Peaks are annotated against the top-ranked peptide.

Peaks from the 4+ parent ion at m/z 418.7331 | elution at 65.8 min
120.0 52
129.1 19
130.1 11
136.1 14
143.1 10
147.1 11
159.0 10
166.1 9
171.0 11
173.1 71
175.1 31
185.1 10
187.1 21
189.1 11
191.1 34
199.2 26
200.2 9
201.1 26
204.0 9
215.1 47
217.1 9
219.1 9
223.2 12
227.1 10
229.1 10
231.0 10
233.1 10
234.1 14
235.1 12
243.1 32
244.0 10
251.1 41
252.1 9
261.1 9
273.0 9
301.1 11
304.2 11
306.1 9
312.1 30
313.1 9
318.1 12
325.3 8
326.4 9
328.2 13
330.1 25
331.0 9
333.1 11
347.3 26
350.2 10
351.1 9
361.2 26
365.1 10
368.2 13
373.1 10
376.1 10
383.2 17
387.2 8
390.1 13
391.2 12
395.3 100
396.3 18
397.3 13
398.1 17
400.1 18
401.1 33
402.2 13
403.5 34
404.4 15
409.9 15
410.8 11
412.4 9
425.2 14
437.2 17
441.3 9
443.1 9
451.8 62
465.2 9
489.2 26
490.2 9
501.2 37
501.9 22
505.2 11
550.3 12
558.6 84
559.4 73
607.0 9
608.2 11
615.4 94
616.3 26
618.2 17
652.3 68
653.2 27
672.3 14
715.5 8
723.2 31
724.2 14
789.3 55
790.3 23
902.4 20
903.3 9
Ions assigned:
y1 175.1
y2 304.2
y3 361.2
y4 489.2
y5 652.3
y6 789.3
y6++ 395.3
y7 902.4
y7++ 451.8
y8++ 501.2
y9++ 558.6
y10++ 615.4
y12++ 715.5
b2 243.1
b3 330.1
a2 215.1
Y immonium 136.1
y4 isotope 490.2
y5 isotope 653.2
y6 isotope 790.3
y7 isotope 903.3
Putative IDs:
* IESLLDVLHYKGER | almost certain
Mods: none
Monoisotopic mass: 1670.8992 Da
Bond coverage: 12 of 13
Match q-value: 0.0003
Protein match: Tight junction protein ZO-1-like (A0A913X555)
Position in protein: 55-68
Measured neutral mass: 1670.903 Da
Order not shown by the fragments: I1-E2

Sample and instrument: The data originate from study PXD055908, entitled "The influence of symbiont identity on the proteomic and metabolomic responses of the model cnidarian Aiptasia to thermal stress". Sample origin: Exaiptasia diaphana. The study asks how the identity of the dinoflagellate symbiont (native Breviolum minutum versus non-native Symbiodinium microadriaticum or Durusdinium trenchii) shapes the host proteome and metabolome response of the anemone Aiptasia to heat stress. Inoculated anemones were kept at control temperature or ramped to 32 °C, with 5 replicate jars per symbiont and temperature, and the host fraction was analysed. Conditions of this sample: material: host tissue fraction (symbionts removed). Proteins were digested with trypsin. The mass spectrometer used was Orbitrap Fusion Lumos, with HCD as the fragmentation method. Fragment m/z values are accurate only to about 0.5.